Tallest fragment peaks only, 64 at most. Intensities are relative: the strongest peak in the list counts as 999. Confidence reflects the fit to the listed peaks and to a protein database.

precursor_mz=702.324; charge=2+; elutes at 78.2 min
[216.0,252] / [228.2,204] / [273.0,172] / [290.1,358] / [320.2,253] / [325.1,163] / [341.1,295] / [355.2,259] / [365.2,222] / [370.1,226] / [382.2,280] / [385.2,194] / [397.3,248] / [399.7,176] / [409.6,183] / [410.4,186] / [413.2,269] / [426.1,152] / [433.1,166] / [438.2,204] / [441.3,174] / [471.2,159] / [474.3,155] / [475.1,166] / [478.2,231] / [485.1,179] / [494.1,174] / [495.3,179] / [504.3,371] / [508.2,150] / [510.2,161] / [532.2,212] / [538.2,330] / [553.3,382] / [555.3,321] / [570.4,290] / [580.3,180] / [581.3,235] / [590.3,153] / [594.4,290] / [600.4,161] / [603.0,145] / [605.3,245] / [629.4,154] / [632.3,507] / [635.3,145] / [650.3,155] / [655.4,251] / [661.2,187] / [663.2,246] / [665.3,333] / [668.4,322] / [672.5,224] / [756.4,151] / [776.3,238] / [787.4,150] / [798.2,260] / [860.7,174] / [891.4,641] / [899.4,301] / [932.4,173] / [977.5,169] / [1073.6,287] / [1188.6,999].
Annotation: 290.1 y2 +DR | 663.2 y5 +EED | 776.3 y6 +I | 891.4 y7 +D | 1188.6 y10 +PSI | 216.0 b2 +TN | 382.2 b4-H2O | 495.3 b5-H2O
First choice: TNPSIDIEEDDR (0.98)
Modifications: none; Monoisotopic mass: 1402.6212 Da; Explained intensity: 21%; Bond coverage: 5 of 11; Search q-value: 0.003; Organism: Leishmania donovani; Measured neutral mass: 1402.633 Da

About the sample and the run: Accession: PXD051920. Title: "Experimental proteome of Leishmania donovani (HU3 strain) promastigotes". This one is from Leishmania donovani. The sample: strain: HU3; material: promastigote cells; time: mid-logarithmic growth phase; medium: RPMI with 10% fetal bovine serum and hemin. For digestion, trypsin was used. Which instrument? LTQ Orbitrap Velos. Fragment tolerance: 0.5 m/z.